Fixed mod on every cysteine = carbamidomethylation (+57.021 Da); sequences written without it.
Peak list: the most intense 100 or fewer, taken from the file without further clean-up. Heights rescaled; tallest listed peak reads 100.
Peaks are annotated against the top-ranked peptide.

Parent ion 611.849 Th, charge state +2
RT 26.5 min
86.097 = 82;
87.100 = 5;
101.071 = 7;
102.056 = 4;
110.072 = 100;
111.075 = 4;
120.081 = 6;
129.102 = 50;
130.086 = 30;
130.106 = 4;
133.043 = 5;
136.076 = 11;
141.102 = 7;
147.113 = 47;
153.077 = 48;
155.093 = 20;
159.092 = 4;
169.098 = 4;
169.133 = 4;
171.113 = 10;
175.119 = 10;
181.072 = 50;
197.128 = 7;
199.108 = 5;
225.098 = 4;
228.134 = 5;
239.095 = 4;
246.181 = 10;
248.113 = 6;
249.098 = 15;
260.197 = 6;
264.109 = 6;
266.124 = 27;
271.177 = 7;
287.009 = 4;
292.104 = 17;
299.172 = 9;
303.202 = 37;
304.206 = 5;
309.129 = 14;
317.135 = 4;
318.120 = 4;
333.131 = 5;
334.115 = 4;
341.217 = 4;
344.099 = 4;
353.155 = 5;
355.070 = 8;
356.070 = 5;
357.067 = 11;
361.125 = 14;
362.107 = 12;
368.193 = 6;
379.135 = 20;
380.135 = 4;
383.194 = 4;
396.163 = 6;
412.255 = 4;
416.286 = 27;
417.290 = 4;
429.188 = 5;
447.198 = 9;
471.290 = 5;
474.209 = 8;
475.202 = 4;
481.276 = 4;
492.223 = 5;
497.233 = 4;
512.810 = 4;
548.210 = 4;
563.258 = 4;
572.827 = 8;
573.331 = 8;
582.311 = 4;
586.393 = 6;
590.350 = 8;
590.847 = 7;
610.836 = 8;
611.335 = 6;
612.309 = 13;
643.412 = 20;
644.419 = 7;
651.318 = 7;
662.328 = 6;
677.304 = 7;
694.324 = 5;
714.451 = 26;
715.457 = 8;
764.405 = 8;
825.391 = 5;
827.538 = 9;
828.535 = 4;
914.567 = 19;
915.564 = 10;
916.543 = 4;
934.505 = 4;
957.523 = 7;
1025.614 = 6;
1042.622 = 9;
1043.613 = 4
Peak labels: 147.113 y1 +K | 246.181 y2 +V | 303.202 y3 +G | 416.286 y4 +I | 586.393 y6 +GI | 643.412 y7 +G | 714.451 y8 +A | 827.538 y9 +L | 914.567 y10 +S | 1042.622 y11 +Q | 181.072 b1 +(carb)-H | 309.129 b2 +Q | 396.163 b3 +S | 694.324 b7 | 129.102 y1-H2O | 130.086 y1-NH3 | 512.810 y11-H2O++ | 292.104 b2-NH3 | 379.135 b3-NH3 | 492.223 b4-NH3 | 563.258 b5-NH3 | 677.304 b7-NH3 | 153.077 a1 | 171.113 internal GI | 228.134 internal GGI | 299.172 internal LAGG | 341.217 internal GGII | 86.097 immonium L/I | 101.071 immonium Q | 110.072 immonium H | 87.100 immonium L/I isotope | 111.075 immonium H isotope | 130.106 y1-H2O isotope | 304.206 y3 isotope | 380.135 b3-NH3 isotope | 417.290 y4 isotope | 644.419 y7 isotope | 715.457 y8 isotope | 828.535 y9 isotope | 915.564 y10 isotope
Best hit: (carb)-HQSLAGGIIGVK, 99%
Modified residues: carbamylation on the N-terminus; Molecular formula: C53H91N17O16; Calculated mass: 1221.6830 Da; Intensity explained: 64%; Backbone bonds with an ion: 11 of 11; Protein's organism: Homo sapiens; Residues whose order the peaks leave open: none

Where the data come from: The sample originates from Homo sapiens. The sample: material: lung tissue; clinical group: lung squamous cell carcinoma tumor; method: label-free LC-MS/MS, Q Exactive, basic reversed-phase fractionation; fraction: bRPLC fraction 12. The experiment used HCD for fragmentation.